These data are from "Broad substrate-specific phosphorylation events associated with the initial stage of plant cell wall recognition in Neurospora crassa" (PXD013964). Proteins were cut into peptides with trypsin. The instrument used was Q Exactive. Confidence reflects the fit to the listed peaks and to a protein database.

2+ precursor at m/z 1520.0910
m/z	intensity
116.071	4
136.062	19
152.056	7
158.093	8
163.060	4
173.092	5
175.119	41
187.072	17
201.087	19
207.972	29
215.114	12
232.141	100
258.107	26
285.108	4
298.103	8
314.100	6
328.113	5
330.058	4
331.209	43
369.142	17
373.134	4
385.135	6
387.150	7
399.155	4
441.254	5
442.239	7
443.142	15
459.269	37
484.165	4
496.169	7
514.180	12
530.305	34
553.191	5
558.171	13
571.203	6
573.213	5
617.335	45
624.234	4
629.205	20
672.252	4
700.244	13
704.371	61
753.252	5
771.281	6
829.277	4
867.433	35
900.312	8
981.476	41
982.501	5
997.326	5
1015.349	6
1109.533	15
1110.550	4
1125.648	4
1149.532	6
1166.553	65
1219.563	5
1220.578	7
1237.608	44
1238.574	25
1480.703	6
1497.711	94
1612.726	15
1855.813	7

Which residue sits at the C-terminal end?
Arginine (R)

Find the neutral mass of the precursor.
A neutral mass of 3038.167 Da follows from (m/z − 1.00728) × 2.

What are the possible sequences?
AEGEADS(ph)EEDAGGEDPYAGQNYSSAQVGR
Est. probability: 0.99

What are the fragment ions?
y1-17 158.09
a2 173.09
y1 175.12
internal-EG 187.07
b2 201.09
y2-17 215.11
y2 232.14
b3 258.11
y3 331.21
b4-18 369.14
internal-GEAD 373.13
b4 387.15
y4-18 441.25
y4-17 442.24
y4 459.27
y5 530.31
b6 573.21
y6 617.34
y7 704.37
b8-98 771.28
y8 867.43
b9-98 900.31
y9 981.48
b10-98 1015.35
y10 1109.53
y11-17 1149.53
y11 1166.55
y12-17 1220.58
y12 1237.61
y14-17 1480.70
y14 1497.71
y15 1612.73
y18 1855.81

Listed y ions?
y1, y2, y3, y4, y5, y6, y7, y8, y9, y10, y11, y12, y14, y15 and y18.

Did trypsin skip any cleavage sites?
None were missed.